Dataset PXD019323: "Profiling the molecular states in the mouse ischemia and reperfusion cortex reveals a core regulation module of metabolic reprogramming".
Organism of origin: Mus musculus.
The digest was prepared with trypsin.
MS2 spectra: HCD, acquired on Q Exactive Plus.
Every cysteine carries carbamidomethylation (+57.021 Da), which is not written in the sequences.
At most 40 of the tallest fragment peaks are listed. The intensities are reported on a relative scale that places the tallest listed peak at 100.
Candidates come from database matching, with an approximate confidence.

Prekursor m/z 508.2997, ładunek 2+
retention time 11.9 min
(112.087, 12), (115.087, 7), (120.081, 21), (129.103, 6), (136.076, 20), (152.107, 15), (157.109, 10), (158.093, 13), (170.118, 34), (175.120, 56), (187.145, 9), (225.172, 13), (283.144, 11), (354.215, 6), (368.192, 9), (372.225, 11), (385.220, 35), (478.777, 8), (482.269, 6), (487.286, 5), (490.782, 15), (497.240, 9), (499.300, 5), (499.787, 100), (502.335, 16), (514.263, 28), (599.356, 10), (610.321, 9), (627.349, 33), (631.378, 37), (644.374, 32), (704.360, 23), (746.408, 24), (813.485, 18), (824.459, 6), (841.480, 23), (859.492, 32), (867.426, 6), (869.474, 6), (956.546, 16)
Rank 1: RLDELK(+86.04)R - 0.90
PTMs: hydroxyisobutyrylation on K6
Molecular formula: C43H78N14O14
Error: +2.6 ppm
Bond coverage: 6 of 6
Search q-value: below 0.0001
Measured neutral mass: 1014.585 Da
Stretches of unproven order: none
Assigned peaks: {"112.087": "R-NH3 immonium", "157.109": "y1-H2O", "158.093": "y1-NH3", "175.120": "y1", "368.192": "b3-NH3", "372.225": "y2-NH3", "385.220": "b3", "497.240": "b4-NH3", "499.300": "precursor-H2O++", "499.787": "precursor-NH3++", "502.335": "y3", "514.263": "b4", "599.356": "a5", "610.321": "b5-NH3", "627.349": "b5", "631.378": "y4", "746.408": "y5", "813.485": "a6", "824.459": "b6-NH3", "841.480": "b6", "859.492": "y6"}